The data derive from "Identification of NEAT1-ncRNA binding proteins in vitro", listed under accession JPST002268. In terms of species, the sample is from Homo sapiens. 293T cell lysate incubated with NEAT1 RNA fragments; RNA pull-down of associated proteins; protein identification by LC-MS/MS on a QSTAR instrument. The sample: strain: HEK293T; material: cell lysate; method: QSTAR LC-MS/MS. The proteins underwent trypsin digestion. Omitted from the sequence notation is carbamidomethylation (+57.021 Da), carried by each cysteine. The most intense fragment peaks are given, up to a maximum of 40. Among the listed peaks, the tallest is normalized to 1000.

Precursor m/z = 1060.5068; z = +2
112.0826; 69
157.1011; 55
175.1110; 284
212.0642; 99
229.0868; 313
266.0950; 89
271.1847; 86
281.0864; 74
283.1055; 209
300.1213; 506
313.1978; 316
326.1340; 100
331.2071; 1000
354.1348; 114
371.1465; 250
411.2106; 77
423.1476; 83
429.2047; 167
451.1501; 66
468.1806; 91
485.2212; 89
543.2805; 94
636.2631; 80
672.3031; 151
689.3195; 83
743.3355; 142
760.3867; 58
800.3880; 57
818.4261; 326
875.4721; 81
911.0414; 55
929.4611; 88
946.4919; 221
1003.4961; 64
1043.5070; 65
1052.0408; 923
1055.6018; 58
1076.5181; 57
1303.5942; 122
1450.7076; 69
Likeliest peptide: NNAANPAFNLFWAGWDRR (0.90)
Modifications: none
Chemical formula: C97H134N30O25
Bond coverage: 8 of 17
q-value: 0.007
Protein: Protease 1 (P15636)
Species: Achromobacter lyticus
Termini: one end was not made by the enzyme
Fragment matches: b2-NH3 at 212.0642 | b2 at 229.0868 | b3-NH3 at 283.1055 | b3 at 300.1213 | y2 at 331.2071 | b4-NH3 at 354.1348 | y3-NH3 at 429.2047 | b5-NH3 at 468.1806 | b5 at 485.2212 | b7-NH3 at 636.2631 | y5-NH3 at 672.3031 | y6-NH3 at 743.3355 | y6 at 760.3867 | b8 at 800.3880 | y13++ at 818.4261 | y7-NH3 at 929.4611 | y7 at 946.4919 | y17++ at 1003.4961 | precursor-NH3++ at 1052.0408 | y8-NH3 at 1076.5181 | y10-NH3 at 1303.5942 | y11-NH3 at 1450.7076